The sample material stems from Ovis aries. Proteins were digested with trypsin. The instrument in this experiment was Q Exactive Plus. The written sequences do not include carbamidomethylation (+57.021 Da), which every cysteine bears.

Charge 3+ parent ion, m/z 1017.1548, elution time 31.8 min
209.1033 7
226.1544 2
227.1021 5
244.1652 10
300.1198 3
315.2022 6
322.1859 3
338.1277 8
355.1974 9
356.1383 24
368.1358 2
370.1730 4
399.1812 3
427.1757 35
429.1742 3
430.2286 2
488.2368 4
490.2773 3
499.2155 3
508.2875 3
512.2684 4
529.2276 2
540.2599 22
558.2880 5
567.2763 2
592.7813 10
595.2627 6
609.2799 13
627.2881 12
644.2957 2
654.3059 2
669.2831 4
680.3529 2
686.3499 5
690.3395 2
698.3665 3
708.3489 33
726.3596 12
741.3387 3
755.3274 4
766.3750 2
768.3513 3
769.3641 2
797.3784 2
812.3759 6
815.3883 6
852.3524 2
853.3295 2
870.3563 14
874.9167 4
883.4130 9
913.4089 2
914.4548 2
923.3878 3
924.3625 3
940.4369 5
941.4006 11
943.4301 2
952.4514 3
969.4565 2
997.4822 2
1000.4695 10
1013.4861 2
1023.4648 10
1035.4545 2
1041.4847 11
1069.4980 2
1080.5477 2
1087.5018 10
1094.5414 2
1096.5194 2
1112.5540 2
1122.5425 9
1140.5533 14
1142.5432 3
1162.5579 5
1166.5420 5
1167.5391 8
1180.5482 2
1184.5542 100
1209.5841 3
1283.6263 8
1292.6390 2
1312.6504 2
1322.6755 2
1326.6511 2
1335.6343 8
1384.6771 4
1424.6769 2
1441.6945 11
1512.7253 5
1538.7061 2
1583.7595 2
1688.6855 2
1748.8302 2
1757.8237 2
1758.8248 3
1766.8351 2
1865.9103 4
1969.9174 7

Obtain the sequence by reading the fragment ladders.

The precursor m/z of 1017.1548 at charge 3+ translates to a neutral mass of 3048.443 Da.

Starting from water plus a proton (19.018), the y series reads from the C-terminus:
y2 244.1652: +225.1474 = a gap that could be K + P
y3 315.2022: +71.0370 = A
y4 430.2286: +115.0264 = D
y5 558.2880: +128.0594 = Q
y6 686.3499: +128.0619 = Q
y7 815.3883: +129.0384 = E
y9 1000.4695: +185.0812 = a gap that could be A + N, or G + Q
y10 1087.5018: +87.0323 = S
y11 1184.5542: +97.0524 = P
y12 1283.6263: +99.0721 = V
y13 1384.6771: +101.0508 = T
y14 1441.6945: +57.0174 = G
y15 1512.7253: +71.0308 = A
y16 1583.7595: +71.0342 = A
y18 1757.8237: +174.0642 = a gap consistent with S + S
y20 1969.9174: +212.0937 = a gap that could be D + P
Step from the last y ion to MH+: 1079.53 = an open gap

The b ions, taken from the N-terminus, build up from a proton (1.007):
b(n) 356.1383: +355.1310 = an open gap
b(n) 427.1757: +71.0374 = A
b(n) 540.2599: +113.0842 = L/I
b(n) 627.2881: +87.0282 = S
b(n) 726.3596: +99.0715 = V
b(n) 952.4514: +226.0918 = a gap that could be E + P
b(n) 1080.5477: +128.0963 = K
b(n) 1292.6390: +212.0913 = a gap that could be D + P
b(n) 1766.8351: +474.1961 = an open gap
b(n) 1865.9103: +99.0752 = V

Partial sequence: {355.1310}ALSV{226.0918}K{212.0913}{174.0642}AAGTVPS{185.0812}EQQDA{225.1474}. Read L as L or I.

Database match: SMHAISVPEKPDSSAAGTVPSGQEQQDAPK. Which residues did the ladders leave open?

355.1310 = SMH (calculated 355.131)
226.0918 = PE (calculated 226.095)
212.0913 = PD (calculated 212.080)
174.0642 = SS (calculated 174.064)
185.0812 = GQ (calculated 185.080)
225.1474 = PK (calculated 225.148)
Calculated mass 3048.446 Da; observed 3048.443 Da.

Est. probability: 0.99
Annotated peaks: HA internal (209.1033) | y2-H2O (226.1544) | PE internal (227.1021) | y2 (244.1652) | PDS internal (300.1198) | y3 (315.2022) | HAI internal (322.1859) | b3-H2O (338.1277) | PEK internal (355.1974) | b3 (356.1383) | PSGQ internal (370.1730) | a4 (399.1812) | b4 (427.1757) | y4 (430.2286) | PSGQE internal (499.2155) | a5 (512.2684) | PDSSAA internal (529.2276) | b5 (540.2599) | y5 (558.2880) | PEKPD internal (567.2763) | y11++ (592.7813) | b6-H2O (609.2799) | b6 (627.2881) | PEKPDS internal (654.3059) | y6 (686.3499) | b13++ (690.3395) | a7 (698.3665) | b7-H2O (708.3489) | b7 (726.3596) | b15++ (769.3641) | y7-H2O (797.3784) | y7 (815.3883) | b18-H2O++ (874.9167) | b9 (952.4514) | y9 (1000.4695) | y10-H2O (1069.4980) | b10 (1080.5477) | y10 (1087.5018) | y23++ (1162.5579) | y11-H2O (1166.5420) | y11-NH3 (1167.5391) | y11 (1184.5542) | y12 (1283.6263) | b12 (1292.6390) | y13 (1384.6771) | y14-NH3 (1424.6769) | y14 (1441.6945) | y15 (1512.7253) | y16 (1583.7595) | b18-H2O (1748.8302) | y18 (1757.8237) | y18 isotope (1758.8248) | b18 (1766.8351) | b19 (1865.9103) | y20 (1969.9174)